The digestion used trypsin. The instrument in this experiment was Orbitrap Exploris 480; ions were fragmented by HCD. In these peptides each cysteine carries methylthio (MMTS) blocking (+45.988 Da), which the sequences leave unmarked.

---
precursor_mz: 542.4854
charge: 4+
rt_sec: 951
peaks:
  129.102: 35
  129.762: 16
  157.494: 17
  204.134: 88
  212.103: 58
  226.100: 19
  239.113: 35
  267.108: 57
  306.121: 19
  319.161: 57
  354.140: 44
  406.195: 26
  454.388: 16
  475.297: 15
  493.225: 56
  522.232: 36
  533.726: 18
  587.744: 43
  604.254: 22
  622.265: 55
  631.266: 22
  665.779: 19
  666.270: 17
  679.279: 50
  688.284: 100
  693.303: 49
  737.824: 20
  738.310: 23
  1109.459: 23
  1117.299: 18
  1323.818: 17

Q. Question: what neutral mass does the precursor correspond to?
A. 2165.912 Da, where the mass equals 4 times (m/z − 1.00728).

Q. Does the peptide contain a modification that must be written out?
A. Yes, the peptide bears deamidation on N19.

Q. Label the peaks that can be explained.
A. 204.134 [y2 +GK] | 319.161 [y3 +N(+0.98)] | 406.195 [y4 +S] | 493.225 [y5 +S] | 622.265 [y6 +E] | 693.303 [y7 +A] | 267.108 [b2 +HE] | 354.140 [b3 +S] | 226.100 [b4++ +P] | 522.232 [b5 +A] | 587.744 [b11++] | 631.266 [b12++ +S] | 688.284 [b13++ +N] | 737.824 [b14++ +V] | 129.102 [y1-H2O] | 604.254 [y6-H2O] | 679.279 [b13-H2O++] | 239.113 [a2]

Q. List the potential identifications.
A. HESPAQGSQHDSNVAESSN(+0.98)GK
Confidence: 98%

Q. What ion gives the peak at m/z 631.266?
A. m/z: 631.266 | Ion: b12++ | Description: the first 12 residues (HESPAQGSQHDS), charge 2+

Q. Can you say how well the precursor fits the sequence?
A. We calculate m/z 542.4875, so the error is -3.9 ppm.

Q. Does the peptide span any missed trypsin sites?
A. No missed cleavages.

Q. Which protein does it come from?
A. Uncharacterized protein (AXG93_4685s1060, A0A176WLW9), residues 699 to 719.